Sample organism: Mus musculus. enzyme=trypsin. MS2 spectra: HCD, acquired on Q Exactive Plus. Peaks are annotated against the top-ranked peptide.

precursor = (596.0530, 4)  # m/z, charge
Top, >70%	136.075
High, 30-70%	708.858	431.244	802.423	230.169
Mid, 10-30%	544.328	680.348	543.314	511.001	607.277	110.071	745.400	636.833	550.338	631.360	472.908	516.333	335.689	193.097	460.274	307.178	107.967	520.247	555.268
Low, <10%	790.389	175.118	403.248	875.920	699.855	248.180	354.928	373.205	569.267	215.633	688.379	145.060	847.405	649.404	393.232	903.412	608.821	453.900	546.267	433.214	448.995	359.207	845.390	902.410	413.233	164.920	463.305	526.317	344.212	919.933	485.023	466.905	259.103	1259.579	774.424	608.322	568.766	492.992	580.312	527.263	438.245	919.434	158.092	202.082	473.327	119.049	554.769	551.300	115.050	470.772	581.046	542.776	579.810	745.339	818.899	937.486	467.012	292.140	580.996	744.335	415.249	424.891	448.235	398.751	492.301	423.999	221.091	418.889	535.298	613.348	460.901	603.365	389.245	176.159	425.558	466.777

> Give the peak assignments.
y1 +R (175.118), y5 (433.214), y6 +S (520.247), y7 +S (607.277), y8 +H (744.335), y9(2+) +K[+229.1629] (551.300), y10(2+) +G (579.810), y11(2+) +G (608.322), y12(2+) +G (636.833), y12(3+) (424.891), y13(2+) +S (680.348), y13(3+) (453.900), y14(2+) +G (708.858), y14(3+) (472.908), y15(2+) +Y (790.389), y15(3+) (527.263), y16(2+) +G (818.899), y16(3+) (546.267), y17(2+) +G (847.405), y18(2+) +G (875.920), y19(2+) +S (919.434), b2 +[+229.1629]-GG (344.212), b3 +S (431.244), b4 +I (544.328), b5 +S (631.360), b6 +G (688.379), b7 +G (745.400), b8 +G (802.423), y1-NH3 (158.092), y14-H2O(2+) (699.855), b3-H2O (413.233), b4-H2O (526.317), b5-H2O (613.348), a3 (403.248), a4 (516.333), a5 (603.365), a8 (774.424), GG internal (115.050), GS internal (145.060), GY-CO internal (193.097), SGG internal (202.082), GY internal (221.091), SGGG internal (259.103), imm(H) (110.071), imm(Y) (136.075), tag ion (230.169), y10(2+) isotope (580.312), y11(2+) isotope (608.821), y19(2+) isotope (919.933)

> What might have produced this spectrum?
[+229.1629]-GGSISGGGYGSGGGK[+229.1629]HSSGGGSR (confidence 0.99)

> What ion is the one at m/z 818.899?
The signal at m/z 818.899 is annotated y16(2+): the last 16 residues (GYGSGGGKHSSGGGSR), charge 2+.

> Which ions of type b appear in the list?
b2, b3, b4, b5, b6, b7 and b8.

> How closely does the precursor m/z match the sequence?
The theoretical m/z is 596.0544, which gives an error of -2.4 ppm.

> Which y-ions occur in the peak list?
y1, y5, y6, y7, y8, y9, y10, y11, y12, y13, y14, y15, y16, y17, y18 and y19.